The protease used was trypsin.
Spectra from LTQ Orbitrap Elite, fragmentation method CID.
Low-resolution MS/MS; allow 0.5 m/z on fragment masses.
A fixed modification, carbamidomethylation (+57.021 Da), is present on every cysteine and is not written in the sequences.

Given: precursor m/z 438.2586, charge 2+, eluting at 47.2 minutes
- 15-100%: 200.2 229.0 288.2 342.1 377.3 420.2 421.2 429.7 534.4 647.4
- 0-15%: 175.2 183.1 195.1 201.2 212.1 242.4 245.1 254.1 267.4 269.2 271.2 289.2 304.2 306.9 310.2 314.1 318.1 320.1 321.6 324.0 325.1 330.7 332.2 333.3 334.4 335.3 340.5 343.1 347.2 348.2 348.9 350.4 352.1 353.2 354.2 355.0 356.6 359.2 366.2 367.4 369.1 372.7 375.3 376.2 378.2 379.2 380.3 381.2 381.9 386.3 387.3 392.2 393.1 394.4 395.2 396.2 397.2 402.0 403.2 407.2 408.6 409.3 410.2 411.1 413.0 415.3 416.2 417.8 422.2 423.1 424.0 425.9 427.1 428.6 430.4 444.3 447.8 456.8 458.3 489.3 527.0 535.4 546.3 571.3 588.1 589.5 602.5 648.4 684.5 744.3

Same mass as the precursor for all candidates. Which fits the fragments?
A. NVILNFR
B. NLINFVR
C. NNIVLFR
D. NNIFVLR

Answer: D, NNIFVLR. How many b and y ions does each candidate match? 2 for A, 7 for B, 8 for C and 12 for D.

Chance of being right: 99%
Matched peaks: 175.2 [y1] | 212.1 [b2-NH3] | 229.0 [b2] | 288.2 [y2] | 325.1 [b3-NH3] | 342.1 [b3] | 381.2 [y6^2+] | 387.3 [y3] | 429.7 [precursor-H2O^2+] | 534.4 [y4] | 535.4 [y4 isotope] | 571.3 [b5-NH3] | 647.4 [y5] | 648.4 [y5 isotope]